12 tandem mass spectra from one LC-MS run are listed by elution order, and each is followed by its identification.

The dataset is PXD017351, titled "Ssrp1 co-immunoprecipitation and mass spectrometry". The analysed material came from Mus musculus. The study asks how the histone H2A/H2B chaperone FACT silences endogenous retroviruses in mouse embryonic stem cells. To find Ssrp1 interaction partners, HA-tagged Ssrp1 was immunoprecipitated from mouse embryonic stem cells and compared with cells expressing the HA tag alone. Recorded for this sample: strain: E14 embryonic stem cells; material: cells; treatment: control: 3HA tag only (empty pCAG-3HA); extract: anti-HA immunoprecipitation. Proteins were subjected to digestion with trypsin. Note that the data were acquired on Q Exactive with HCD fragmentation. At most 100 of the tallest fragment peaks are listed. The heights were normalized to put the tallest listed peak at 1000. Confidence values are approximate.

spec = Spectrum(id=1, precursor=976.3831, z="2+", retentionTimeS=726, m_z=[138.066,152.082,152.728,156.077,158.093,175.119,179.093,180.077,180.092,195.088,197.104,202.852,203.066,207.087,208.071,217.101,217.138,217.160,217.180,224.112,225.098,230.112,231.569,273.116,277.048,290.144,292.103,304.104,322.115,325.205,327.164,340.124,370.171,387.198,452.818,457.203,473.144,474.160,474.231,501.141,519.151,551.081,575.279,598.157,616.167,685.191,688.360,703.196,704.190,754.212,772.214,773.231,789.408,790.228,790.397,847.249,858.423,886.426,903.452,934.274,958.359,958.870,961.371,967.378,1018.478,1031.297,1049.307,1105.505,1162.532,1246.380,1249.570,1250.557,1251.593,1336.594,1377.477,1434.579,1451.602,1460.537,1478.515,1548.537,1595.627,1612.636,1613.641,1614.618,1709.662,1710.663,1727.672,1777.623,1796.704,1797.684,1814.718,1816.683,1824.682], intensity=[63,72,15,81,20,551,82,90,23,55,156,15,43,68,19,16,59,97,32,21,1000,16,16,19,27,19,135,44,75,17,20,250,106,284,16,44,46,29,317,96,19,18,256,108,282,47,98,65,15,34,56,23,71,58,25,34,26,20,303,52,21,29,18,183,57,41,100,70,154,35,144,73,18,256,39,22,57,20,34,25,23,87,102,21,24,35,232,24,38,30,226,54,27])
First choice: HSDC[+58.0055]DSSGSDNTLTSPDR, probability 90%
Peak identities: [(158.093, "y1-17"), (175.119, "y1"), (197.104, "a2"), (203.066, "int(SD)"), (207.087, "b2-18"), (225.098, "b2"), (273.116, "y2-17"), (277.048, "int(DC[+58.0055])"), (290.144, "y2"), (322.115, "b3-18"), (340.124, "b3"), (370.171, "y3-17"), (387.198, "y3"), (457.203, "y4-17"), (473.144, "a4"), (474.231, "y4"), (501.141, "b4"), (575.279, "y5"), (598.157, "b5-18"), (616.167, "b5"), (685.191, "b6-18"), (688.360, "y6"), (703.196, "b6"), (772.214, "b7-18"), (789.408, "y7"), (790.228, "b7"), (847.249, "b8"), (886.426, "y8-17"), (903.452, "y8"), (934.274, "b9"), (967.378, "parent-18^2"), (1018.478, "y9"), (1031.297, "b10-18"), (1049.307, "b10"), (1105.505, "y10"), (1162.532, "y11"), (1246.380, "b12-18"), (1249.570, "y12"), (1336.594, "y13"), (1377.477, "b13"), (1434.579, "y14-17"), (1451.602, "y14"), (1460.537, "b14-18"), (1478.515, "b14"), (1548.537, "b15-17"), (1595.627, "y15-17"), (1612.636, "y15"), (1613.641, "y15 isotope"), (1709.662, "y16-18"), (1710.663, "y16-18 isotope"), (1727.672, "y16"), (1777.623, "b17"), (1796.704, "y17-18"), (1797.684, "y17-17"), (1814.718, "y17")]

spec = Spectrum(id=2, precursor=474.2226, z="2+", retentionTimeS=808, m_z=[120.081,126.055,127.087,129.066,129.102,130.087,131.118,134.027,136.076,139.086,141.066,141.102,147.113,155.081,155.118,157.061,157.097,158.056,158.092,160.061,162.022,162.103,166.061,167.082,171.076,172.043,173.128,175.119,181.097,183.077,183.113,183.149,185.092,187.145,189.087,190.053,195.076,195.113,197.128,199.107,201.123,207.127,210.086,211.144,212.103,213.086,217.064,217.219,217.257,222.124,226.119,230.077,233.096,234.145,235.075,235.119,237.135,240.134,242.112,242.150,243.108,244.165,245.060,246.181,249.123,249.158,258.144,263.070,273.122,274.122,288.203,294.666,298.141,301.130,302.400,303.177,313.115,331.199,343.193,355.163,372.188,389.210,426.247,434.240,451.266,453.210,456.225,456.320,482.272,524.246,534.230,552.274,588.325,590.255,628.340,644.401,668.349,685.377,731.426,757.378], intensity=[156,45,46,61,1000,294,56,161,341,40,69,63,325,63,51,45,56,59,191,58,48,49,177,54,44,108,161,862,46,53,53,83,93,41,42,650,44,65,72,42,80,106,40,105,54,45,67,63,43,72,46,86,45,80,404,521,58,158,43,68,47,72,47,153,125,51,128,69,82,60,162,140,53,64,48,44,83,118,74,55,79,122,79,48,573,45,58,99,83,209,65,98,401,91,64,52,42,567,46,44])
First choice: C[+58.0055]TPHYIR, probability 90%
Peak identities: [(134.027, "a1"), (136.076, "imm(Y)"), (158.092, "y1-17"), (175.119, "y1"), (235.075, "a2"), (245.060, "b2-18"), (263.070, "b2"), (288.203, "y2"), (294.666, "y4^2"), (343.193, "y5^2"), (434.240, "y3-17"), (451.266, "y3"), (588.325, "y4"), (668.349, "y5-17"), (685.377, "y5")]

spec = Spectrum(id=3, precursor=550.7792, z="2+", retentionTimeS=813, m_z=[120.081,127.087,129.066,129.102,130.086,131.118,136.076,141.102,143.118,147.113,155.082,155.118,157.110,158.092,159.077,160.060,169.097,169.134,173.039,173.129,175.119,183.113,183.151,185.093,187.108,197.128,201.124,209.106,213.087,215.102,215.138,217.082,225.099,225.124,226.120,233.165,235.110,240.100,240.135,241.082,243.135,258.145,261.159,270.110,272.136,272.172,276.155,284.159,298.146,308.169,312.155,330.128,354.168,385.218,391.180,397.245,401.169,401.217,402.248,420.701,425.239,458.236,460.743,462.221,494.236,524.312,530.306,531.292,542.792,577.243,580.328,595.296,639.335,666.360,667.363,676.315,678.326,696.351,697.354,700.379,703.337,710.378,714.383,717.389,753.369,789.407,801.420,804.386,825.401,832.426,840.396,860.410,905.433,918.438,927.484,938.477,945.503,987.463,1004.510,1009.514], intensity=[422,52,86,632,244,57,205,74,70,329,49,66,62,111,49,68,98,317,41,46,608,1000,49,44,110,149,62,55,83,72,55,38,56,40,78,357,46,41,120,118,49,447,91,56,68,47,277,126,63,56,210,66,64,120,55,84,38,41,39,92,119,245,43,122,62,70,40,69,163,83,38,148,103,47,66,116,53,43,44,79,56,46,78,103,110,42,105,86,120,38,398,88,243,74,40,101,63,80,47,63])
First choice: LFSGTHGPER, probability 99%
Peak identities: [(120.081, "imm(F)"), (157.110, "y1-18"), (158.092, "y1-17"), (175.119, "y1"), (233.165, "a2"), (261.159, "b2"), (298.146, "y5^2"), (401.217, "y3"), (420.701, "y8^2"), (458.236, "y4"), (494.236, "y9^2"), (595.296, "y5"), (678.326, "y6-18"), (696.351, "y6"), (753.369, "y7"), (840.396, "y8"), (987.463, "y9")]

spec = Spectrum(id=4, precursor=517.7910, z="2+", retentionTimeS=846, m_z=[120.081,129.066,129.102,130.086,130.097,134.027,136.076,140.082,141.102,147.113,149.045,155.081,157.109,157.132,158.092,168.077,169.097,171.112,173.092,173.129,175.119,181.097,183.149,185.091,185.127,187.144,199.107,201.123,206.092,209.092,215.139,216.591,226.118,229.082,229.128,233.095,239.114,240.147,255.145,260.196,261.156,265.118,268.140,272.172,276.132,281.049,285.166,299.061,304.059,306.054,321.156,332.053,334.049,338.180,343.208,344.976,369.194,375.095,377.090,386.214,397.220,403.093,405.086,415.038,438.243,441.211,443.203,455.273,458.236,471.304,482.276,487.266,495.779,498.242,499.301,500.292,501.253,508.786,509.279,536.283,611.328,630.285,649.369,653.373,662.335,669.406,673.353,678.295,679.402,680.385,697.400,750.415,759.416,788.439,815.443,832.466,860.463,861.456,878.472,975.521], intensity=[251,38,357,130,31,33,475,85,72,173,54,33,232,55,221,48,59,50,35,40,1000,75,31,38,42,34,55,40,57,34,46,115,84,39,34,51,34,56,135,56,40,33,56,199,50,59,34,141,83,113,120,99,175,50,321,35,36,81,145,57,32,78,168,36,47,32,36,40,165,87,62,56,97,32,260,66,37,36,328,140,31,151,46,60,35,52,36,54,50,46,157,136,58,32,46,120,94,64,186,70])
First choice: RQTLPTYR, probability 99%
Peak identities: [(136.076, "imm(Y)"), (157.109, "y1-18"), (158.092, "y1-17"), (175.119, "y1"), (268.140, "b2-17"), (285.166, "b2"), (321.156, "y2-17"), (338.180, "y2"), (386.214, "b3"), (471.304, "a4"), (482.276, "b4-17"), (499.301, "b4"), (508.786, "parent-18^2"), (509.279, "parent-17^2"), (536.283, "y4"), (649.369, "y5"), (669.406, "a6"), (697.400, "b6"), (750.415, "y6"), (832.466, "a7"), (860.463, "b7"), (878.472, "y7")]

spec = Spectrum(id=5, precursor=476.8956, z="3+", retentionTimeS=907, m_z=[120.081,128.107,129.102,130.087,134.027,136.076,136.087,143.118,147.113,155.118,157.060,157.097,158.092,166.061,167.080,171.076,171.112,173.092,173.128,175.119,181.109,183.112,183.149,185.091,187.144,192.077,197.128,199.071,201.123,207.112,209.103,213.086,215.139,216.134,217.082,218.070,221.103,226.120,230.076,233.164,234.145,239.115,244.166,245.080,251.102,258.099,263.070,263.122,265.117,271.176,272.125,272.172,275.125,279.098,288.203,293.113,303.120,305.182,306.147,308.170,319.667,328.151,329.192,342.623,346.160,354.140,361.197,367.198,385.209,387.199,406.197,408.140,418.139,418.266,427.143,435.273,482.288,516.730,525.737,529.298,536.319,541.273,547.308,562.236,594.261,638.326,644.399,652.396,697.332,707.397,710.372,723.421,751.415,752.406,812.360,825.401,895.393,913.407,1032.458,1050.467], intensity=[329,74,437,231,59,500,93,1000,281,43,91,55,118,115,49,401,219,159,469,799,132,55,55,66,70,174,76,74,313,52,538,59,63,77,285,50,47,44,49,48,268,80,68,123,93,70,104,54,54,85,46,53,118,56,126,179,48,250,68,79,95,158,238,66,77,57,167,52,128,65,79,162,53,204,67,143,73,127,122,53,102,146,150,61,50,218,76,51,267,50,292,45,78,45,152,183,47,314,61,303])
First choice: AVAHHTDC[+58.0055]TFIR, probability 90%
Peak identities: [(120.081, "imm(F)"), (143.118, "a2"), (158.092, "y1-17"), (171.112, "b2"), (175.119, "y1"), (271.176, "y2-17"), (288.203, "y2"), (308.170, "int(VAH)"), (346.160, "int(AHH)"), (354.140, "int(HTD)"), (361.197, "b4-18"), (435.273, "y3"), (516.730, "y8-18^2"), (525.737, "y8^2"), (536.319, "y4"), (562.236, "b10-18^2"), (594.261, "y9^2"), (697.332, "y5"), (812.360, "y6"), (895.393, "y7-18"), (913.407, "y7"), (1032.458, "y8-18"), (1050.467, "y8")]

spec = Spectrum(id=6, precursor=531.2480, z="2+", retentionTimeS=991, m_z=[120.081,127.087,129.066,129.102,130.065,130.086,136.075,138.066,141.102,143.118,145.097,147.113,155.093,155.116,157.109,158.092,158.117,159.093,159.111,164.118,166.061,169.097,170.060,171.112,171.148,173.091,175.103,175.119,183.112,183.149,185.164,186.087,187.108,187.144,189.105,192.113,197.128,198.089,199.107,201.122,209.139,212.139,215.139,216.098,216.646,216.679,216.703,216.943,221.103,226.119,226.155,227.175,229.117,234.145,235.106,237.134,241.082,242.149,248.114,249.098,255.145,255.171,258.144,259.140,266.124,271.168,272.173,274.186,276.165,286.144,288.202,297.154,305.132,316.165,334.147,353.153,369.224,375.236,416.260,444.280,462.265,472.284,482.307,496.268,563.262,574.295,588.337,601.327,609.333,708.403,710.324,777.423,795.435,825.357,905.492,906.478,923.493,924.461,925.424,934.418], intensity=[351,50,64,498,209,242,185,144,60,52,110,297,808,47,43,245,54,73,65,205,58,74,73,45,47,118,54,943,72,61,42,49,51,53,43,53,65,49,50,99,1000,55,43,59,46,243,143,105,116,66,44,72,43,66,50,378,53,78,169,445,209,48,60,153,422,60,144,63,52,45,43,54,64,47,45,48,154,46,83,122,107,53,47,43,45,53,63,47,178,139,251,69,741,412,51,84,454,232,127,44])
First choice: HVDFQC[+58.0055]VR, probability 90%
Peak identities: [(120.081, "imm(F)"), (157.109, "y1-18"), (158.092, "y1-17"), (175.119, "y1"), (209.139, "a2"), (237.134, "b2"), (274.186, "y2"), (334.147, "b3-18"), (563.262, "y4"), (710.324, "y5"), (825.357, "y6")]

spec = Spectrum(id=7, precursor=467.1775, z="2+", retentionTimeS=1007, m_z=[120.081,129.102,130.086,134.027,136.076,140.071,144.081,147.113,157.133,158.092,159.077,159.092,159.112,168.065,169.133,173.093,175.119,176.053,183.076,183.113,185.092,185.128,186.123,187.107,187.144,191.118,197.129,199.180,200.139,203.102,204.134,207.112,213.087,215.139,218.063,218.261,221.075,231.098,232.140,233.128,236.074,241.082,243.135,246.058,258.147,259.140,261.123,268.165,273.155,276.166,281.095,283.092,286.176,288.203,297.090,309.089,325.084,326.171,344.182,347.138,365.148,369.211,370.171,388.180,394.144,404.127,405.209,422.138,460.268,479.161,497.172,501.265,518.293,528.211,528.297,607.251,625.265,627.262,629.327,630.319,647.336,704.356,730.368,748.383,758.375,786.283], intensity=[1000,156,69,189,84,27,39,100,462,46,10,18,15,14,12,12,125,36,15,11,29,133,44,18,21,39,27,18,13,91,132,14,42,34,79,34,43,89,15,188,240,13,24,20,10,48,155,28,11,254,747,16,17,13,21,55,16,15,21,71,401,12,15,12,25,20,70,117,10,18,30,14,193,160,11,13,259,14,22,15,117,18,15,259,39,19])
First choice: FC[+58.0055]PYC[+58.0055]GK, probability 90%
Peak identities: [(120.081, "imm(F)"), (129.102, "y1-18"), (130.086, "y1-17"), (136.076, "imm(Y)"), (147.113, "y1"), (186.123, "y2-18"), (187.107, "y2-17"), (204.134, "y2"), (233.128, "int(PY-28)"), (261.123, "int(PY)"), (281.095, "a2"), (297.090, "int(YC[+58.0055]-28)"), (309.089, "b2"), (325.084, "int(YC[+58.0055])"), (347.138, "y3-18"), (365.148, "y3"), (422.138, "int(C[+58.0055]PY)"), (479.161, "int(PYC[+58.0055]G)"), (528.211, "y4"), (625.265, "y5"), (786.283, "y6")]

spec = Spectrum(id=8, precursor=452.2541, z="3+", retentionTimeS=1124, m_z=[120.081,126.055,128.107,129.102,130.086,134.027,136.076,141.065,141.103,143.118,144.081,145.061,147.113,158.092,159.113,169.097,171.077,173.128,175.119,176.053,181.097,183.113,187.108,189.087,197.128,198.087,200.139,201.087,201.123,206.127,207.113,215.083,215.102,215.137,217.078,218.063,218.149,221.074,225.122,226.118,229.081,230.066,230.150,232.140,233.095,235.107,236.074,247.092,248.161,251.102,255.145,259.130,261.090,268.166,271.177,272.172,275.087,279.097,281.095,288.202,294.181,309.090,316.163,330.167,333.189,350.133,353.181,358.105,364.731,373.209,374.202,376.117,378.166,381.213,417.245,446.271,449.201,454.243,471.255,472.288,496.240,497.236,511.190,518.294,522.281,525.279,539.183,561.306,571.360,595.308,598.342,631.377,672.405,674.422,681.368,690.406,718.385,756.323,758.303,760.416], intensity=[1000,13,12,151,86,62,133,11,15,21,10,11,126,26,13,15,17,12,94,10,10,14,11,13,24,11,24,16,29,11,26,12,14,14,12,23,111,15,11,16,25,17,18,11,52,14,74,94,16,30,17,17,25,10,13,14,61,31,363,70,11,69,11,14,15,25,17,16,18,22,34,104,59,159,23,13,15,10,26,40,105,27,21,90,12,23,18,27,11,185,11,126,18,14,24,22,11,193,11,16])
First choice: RPAEAVGIDITGR, probability 90%
Peak identities: [(158.092, "y1-17"), (175.119, "y1"), (232.140, "y2"), (316.163, "y3-17"), (333.189, "y3"), (446.271, "y4"), (454.243, "b4"), (525.279, "b5"), (561.306, "y5"), (681.368, "b7")]

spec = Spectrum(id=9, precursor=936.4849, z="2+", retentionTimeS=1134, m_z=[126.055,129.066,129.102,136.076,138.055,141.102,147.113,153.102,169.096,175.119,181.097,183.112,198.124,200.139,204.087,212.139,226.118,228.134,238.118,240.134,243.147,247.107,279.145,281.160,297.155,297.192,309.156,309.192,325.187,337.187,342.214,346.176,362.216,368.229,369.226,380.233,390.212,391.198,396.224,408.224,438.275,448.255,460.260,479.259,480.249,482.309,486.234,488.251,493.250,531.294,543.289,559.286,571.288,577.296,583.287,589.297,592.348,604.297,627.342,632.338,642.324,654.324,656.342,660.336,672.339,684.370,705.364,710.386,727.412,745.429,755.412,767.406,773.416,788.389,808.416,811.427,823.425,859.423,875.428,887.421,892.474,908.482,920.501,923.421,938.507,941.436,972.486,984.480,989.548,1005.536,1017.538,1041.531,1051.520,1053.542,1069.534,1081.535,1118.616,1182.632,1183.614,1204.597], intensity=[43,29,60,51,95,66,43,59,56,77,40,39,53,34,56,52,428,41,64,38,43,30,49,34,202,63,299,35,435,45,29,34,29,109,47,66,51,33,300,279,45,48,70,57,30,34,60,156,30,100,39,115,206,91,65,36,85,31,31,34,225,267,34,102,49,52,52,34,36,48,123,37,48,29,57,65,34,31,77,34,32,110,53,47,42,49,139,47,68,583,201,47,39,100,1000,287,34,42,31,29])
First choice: TPQVYTIPPPREQMSK, probability 98%
Peak identities: [(129.102, "y1-18"), (136.076, "imm(Y)"), (147.113, "y1"), (181.097, "b2-18"), (309.156, "b3-18"), (325.187, "int(PQV)"), (391.198, "int(QVY)"), (408.224, "b4-18"), (488.251, "int(PQVY)"), (493.250, "y4"), (571.288, "b5-18"), (589.297, "b5"), (672.339, "b6-18"), (705.364, "int(PPPREQ)"), (773.416, "y13^2"), (875.428, "y7"), (972.486, "y8"), (1051.520, "y9-18"), (1069.534, "y9"), (1182.632, "y10")]

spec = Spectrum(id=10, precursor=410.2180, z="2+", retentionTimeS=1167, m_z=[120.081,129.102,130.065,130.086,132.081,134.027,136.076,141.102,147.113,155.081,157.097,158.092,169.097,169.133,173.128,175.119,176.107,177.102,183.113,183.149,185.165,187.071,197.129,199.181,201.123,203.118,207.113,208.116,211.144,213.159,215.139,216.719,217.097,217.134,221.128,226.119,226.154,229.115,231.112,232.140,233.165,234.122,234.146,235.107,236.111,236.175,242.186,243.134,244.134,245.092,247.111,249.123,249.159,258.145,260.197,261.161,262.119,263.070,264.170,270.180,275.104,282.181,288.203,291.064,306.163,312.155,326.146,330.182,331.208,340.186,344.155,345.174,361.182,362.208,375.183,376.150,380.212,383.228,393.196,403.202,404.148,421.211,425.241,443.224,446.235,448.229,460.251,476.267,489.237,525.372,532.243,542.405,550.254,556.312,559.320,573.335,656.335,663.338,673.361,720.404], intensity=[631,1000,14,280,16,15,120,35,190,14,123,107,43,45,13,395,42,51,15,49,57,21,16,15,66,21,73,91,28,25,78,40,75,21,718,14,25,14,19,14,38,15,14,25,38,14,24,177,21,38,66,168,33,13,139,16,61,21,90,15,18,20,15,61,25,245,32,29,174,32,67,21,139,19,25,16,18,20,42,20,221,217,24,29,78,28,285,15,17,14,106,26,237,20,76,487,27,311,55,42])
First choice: GVIEC[+58.0055]LK, probability 90%
Peak identities: [(129.102, "a2"), (130.086, "y1-17"), (147.113, "y1"), (157.097, "b2"), (242.186, "a3"), (260.197, "y2"), (270.180, "b3"), (403.202, "y3-18"), (404.148, "int(IEC[+58.0055])"), (421.211, "y3"), (532.243, "y4-18"), (550.254, "y4"), (663.338, "y5")]

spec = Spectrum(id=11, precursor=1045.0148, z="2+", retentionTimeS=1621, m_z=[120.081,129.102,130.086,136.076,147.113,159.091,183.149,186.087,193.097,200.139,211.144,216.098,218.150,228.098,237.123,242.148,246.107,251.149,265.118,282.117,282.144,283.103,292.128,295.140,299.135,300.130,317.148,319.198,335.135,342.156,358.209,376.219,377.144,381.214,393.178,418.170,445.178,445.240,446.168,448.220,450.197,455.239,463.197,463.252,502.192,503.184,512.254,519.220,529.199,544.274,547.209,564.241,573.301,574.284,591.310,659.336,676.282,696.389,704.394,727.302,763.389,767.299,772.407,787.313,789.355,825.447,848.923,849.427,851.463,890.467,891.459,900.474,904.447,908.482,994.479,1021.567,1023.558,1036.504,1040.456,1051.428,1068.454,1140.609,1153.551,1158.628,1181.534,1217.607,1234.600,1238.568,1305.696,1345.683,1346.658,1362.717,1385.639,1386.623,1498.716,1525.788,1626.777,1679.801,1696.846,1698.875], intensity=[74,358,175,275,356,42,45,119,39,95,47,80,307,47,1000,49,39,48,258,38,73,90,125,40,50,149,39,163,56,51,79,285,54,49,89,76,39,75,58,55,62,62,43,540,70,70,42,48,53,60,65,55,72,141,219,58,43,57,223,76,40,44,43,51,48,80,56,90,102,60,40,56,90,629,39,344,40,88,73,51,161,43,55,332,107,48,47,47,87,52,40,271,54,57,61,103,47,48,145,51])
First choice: TYQGNYGFHLGFLQSGTAK, probability 99%
Peak identities: [(120.081, "imm(F)"), (129.102, "y1-18"), (130.086, "y1-17"), (136.076, "imm(Y)"), (147.113, "y1"), (186.087, "int(QG)"), (200.139, "y2-18"), (216.098, "int(QS)"), (218.150, "y2"), (228.098, "int(SGT-18)"), (237.123, "a2"), (242.148, "int(LQ)"), (246.107, "int(SGT)"), (251.149, "int(HL)"), (265.118, "b2"), (292.128, "int(YQ)"), (300.130, "int(QGN)"), (317.148, "int(SGTA)"), (319.198, "y3"), (335.135, "int(GNY)"), (342.156, "int(GFH)"), (358.209, "y4-18"), (376.219, "y4"), (393.178, "b3"), (445.240, "y5-18"), (450.197, "b4"), (455.239, "int(GFHL)"), (463.197, "int(YQGN)"), (463.252, "y5"), (547.209, "b5-17"), (564.241, "b5"), (573.301, "y6-18"), (574.284, "y6-17"), (591.310, "y6"), (704.394, "y7"), (727.302, "b6"), (763.389, "y14^2"), (767.299, "b7-17"), (848.923, "y16^2"), (849.427, "y16^2 isotope"), (851.463, "y8"), (890.467, "y9-18"), (891.459, "y9-17"), (904.447, "y17-17^2"), (908.482, "y9"), (994.479, "y18^2"), (1021.567, "y10"), (1036.504, "parent-17^2"), (1040.456, "a9"), (1051.428, "b9-17"), (1068.454, "b9"), (1140.609, "y11-18"), (1158.628, "y11"), (1181.534, "b10"), (1238.568, "b11"), (1305.696, "y12"), (1345.683, "y13-17"), (1362.717, "y13"), (1385.639, "b12"), (1498.716, "b13"), (1525.788, "y14"), (1626.777, "b14"), (1696.846, "y16")]

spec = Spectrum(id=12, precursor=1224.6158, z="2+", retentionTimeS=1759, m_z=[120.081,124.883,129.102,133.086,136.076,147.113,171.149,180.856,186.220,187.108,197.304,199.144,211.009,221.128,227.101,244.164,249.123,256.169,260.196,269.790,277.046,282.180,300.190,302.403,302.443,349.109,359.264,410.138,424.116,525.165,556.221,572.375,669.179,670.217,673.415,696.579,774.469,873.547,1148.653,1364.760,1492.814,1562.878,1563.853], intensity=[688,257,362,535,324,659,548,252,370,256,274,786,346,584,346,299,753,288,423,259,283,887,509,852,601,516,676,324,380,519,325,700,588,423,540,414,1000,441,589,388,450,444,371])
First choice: VVTFC[+58.0055]DYAQNTFQVTTGGVVLK, probability 90%
Peak identities: [(120.081, "imm(F)"), (129.102, "y1-18"), (136.076, "imm(Y)"), (147.113, "y1"), (171.149, "a2"), (199.144, "b2"), (221.128, "int(TF-28)"), (249.123, "int(TF)"), (260.196, "y2"), (277.046, "int(C[+58.0055]D)"), (282.180, "b3-18"), (300.190, "b3"), (359.264, "y3"), (410.138, "int(TFC[+58.0055])"), (424.116, "int(FC[+58.0055]D)"), (525.165, "int(TFC[+58.0055]D)"), (572.375, "y6"), (673.415, "y7"), (774.469, "y8"), (873.547, "y9"), (1148.653, "y11")]